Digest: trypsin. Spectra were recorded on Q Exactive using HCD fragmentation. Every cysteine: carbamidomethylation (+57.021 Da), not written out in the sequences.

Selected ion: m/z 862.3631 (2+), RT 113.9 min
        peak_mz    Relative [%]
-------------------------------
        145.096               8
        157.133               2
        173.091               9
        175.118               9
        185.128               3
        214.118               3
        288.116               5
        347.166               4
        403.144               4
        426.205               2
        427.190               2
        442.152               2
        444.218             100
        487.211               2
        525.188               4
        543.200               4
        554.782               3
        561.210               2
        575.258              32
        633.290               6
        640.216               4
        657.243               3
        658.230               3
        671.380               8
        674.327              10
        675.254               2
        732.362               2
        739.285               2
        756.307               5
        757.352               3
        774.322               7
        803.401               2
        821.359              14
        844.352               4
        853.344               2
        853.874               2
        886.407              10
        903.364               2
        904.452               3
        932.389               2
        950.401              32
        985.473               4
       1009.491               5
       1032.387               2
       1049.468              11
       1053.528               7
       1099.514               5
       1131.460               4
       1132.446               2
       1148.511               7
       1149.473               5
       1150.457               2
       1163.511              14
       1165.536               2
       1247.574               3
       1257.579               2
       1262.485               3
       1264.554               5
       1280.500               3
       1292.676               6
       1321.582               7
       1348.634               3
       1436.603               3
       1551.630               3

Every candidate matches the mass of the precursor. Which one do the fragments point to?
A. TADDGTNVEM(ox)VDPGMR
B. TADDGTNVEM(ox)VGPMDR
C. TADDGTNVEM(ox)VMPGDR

Which one? C, TADDGTNVEM(ox)VMPGDR.

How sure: firm
Fragment matches:
mz,ion
145.096,a2
173.091,b2
175.118,y1
214.118,internal NV
288.116,b3
347.166,y3
403.144,b4
426.205,y4-H2O
427.190,y4-NH3
442.152,b5-H2O
444.218,y4
543.200,b6-H2O
561.210,b6
575.258,y5
657.243,b7-H2O
658.230,b7-NH3
674.327,y6
675.254,b7
756.307,b8-H2O
774.322,b8
821.359,y7
886.407,y8-CH4SO
903.364,b9
932.389,y8-H2O
950.401,y8
985.473,y9-CH4SO
1032.387,b10-H2O
1049.468,y9
1099.514,y10-CH4SO
1131.460,b11-H2O
1132.446,b11-NH3
1149.473,b11
1163.511,y10
1257.579,y12-CH4SO
1262.485,b12-H2O
1264.554,y11
1280.500,b12
1321.582,y12
1436.603,y13
1551.630,y14